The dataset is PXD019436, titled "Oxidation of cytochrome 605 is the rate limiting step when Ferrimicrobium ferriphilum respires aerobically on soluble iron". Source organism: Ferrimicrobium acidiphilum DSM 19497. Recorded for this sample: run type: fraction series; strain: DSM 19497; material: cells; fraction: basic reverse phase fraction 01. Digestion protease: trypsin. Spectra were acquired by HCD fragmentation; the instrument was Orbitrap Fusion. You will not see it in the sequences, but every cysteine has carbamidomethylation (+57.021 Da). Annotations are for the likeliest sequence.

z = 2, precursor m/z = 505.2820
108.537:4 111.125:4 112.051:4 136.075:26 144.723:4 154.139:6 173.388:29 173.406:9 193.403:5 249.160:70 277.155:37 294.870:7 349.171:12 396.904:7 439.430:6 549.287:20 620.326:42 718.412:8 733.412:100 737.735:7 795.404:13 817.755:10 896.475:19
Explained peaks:
* 349.171 = y_3+
* 549.287 = y_5+
* 620.326 = y_6+
* 733.412 = y_7+
* 896.475 = y_8+
* 277.155 = b_2+
* 249.160 = a_2+
* 136.075 = Imm-Y
Putative peptide: LYLATVSDK - 99%
Mods: none
Calculated mass: 1008.5492 Da
Mass error: +0.3 ppm
Backbone bonds with an ion: 5 of 8
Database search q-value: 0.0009
Source protein: DNA-directed RNA polymerase subunit alpha (rpoA, A0A0D8FWV2)
Residues: 124-132
Measured neutral mass: 1008.549 Da
Order not shown by the fragments: T5-V6, S7-K9